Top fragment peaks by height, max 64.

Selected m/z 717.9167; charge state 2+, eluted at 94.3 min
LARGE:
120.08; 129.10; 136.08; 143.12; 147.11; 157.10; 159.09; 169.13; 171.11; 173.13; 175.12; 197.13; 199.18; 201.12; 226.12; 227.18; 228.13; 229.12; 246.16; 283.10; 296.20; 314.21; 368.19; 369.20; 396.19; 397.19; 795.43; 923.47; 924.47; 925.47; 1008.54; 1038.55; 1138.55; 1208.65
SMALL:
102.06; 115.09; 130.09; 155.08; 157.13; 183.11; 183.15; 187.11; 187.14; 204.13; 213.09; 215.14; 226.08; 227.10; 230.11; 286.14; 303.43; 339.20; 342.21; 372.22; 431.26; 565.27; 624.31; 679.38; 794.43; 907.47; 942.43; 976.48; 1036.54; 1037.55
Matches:
* ILSITDLTFNLGK (99%)
Modifications: none | Theoretical neutral mass: 1433.8130 Da | Precursor error: +4.1 ppm | Matched intensity: 31% | Cleavages seen: 7 of 12 | From protein: Sucrase-isomaltase, intestinal (Sis, F8VQM5) | Location: 903-915 | Protein's organism: Mus musculus | Neutral mass: 1433.819 Da | Order not shown by the fragments: T5-L7, T8-F9, N10-L11
Identified fragments: 120.08 (F immonium); 129.10 (y1-H2O); 130.09 (y1-NH3); 147.11 (y1); 187.11 (y2-NH3); 199.18 (a2); 204.13 (y2); 227.18 (b2); 296.20 (b3-H2O); 314.21 (b3); 431.26 (y4); 679.38 (y6); 1008.54 (y9); 1208.65 (y11)

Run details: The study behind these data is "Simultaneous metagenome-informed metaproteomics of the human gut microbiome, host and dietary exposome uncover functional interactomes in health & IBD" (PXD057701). Species in the dataset: Homo sapiens and Mus musculus. The peptides come from proteins digested with trypsin. Fragmentation method: HCD.